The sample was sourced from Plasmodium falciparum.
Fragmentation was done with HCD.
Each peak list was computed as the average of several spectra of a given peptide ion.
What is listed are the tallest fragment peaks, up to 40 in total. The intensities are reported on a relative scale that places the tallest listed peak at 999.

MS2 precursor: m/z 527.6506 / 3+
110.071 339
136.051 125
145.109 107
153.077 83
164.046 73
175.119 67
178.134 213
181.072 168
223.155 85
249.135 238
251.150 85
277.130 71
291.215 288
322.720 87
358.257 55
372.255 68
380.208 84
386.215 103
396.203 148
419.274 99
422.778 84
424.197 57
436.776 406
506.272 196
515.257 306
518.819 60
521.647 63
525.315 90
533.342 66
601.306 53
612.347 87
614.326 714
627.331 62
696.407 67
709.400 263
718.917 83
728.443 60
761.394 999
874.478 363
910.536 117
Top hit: (+144.10)-NLK(+144.10)VEPSSFK(+144.10), confident
Formula: C64[13C]9H121N16[15N]3O19; Residues the ladder does not order: N1-K3, S8-F9
Marked peaks:
145.109: tag ion
291.215: y1+
322.720: b3++
372.255: b4++
436.776: b5++
521.647: precursor-H2O+++
525.315: y3+
612.347: y4+
709.400: y5+